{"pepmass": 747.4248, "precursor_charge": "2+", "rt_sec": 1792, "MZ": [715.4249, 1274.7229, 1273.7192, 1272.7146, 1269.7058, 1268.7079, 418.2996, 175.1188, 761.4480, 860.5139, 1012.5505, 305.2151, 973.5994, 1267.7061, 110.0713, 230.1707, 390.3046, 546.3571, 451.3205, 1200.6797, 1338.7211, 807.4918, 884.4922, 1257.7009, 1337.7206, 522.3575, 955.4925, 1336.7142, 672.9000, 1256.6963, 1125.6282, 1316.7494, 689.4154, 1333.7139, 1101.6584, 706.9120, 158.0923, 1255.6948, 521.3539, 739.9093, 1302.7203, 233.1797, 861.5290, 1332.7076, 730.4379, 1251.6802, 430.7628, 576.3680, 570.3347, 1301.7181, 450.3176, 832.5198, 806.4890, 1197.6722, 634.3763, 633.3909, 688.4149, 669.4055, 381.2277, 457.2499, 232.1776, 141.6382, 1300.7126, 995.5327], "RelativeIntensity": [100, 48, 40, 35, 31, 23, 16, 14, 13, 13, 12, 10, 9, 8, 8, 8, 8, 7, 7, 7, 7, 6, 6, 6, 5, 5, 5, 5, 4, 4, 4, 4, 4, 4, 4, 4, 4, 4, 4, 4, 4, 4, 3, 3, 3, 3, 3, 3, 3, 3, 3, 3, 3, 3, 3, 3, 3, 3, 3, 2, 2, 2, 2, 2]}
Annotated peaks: 158.09 = y1-NH3+; 175.12 = y1+; 305.22 = cleaved tag; 390.30 = a1+; 418.30 = b1+; 457.25 = y4-CH4SO+; 546.36 = b2+; 570.33 = y5-CH4SO+; 633.39 = b3+; 669.41 = y6-CH4SO+; 715.42 = precursor-CH4SO++; 761.45 = b4+; 832.52 = a5+; 860.51 = b5+; 884.49 = y8-CH4SO+; 973.60 = b6+; 1012.55 = y9-CH4SO+; 1101.66 = b7+; 1301.72 = b9-H2O+; 1302.72 = b9-H2O+ isotope
Assignment: (tmtpro)-LQSQVLQAM(ox)R
Conf.: 99%
Runners-up: none in contention
PTMs: a TMTpro tag on the N-terminus and oxidation on M9; Calculated mass: 1492.8356 Da; Matched intensity: 41%; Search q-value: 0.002; Species: Homo sapiens; Observed mass: 1492.835 Da; Residues the ladder does not order: A8-M9

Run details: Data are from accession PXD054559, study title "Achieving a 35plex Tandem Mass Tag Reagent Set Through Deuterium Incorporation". This one is from Homo sapiens. Sample details: material: cells. Digestion: trypsin. Fragment ions were generated by HCD.